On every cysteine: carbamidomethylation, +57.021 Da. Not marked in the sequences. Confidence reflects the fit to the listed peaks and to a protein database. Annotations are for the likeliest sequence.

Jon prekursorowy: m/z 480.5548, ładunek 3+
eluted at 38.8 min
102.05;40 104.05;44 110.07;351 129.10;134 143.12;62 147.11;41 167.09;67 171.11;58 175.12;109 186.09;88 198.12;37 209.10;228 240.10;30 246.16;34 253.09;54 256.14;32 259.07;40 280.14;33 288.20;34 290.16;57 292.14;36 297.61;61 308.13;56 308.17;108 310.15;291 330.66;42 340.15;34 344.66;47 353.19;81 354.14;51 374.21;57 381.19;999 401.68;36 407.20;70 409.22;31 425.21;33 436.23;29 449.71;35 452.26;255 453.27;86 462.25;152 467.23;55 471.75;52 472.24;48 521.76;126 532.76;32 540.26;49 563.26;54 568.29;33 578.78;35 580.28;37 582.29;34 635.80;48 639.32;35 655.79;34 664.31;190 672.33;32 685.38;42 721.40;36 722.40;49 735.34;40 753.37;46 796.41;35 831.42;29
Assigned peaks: 175.12 y1 +R, 374.21 y3 +AQ, 256.14 y4 2+ +H, 568.29 y5 +G, 796.41 y7 +DL, 467.23 y8 2+ +H, 532.76 y9 2+ +M, 582.29 y10 2+ +V, 259.07 b2-H2O, 102.05 a1, 104.05 imm. M, 110.07 imm. H
Proposed peptide: EM(ox)VMHDLGHAQR
Estimated probability: 99%
Chemical formula: C58H94N20O19S2; Explained intensity: 16%; Cleavages seen: 8 of 11; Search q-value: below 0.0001; Protein match: GDP-mannose 4,6-dehydratase (gmd, Q7WYQ5); Species: Rhizobium johnstonii; Precursor neutral mass: 1438.643 Da; Residues whose order the peaks leave open: E1-M2, D6-L7, A10-Q11

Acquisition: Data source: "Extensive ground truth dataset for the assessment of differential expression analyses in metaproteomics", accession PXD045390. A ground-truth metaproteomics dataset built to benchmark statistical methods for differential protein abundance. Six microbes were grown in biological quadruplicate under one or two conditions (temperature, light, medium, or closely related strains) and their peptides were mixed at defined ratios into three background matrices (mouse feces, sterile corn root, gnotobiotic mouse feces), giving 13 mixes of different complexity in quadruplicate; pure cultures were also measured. The enzyme used for digestion was trypsin. Fragment spectra were generated by HCD and measured on Orbitrap Exploris 480.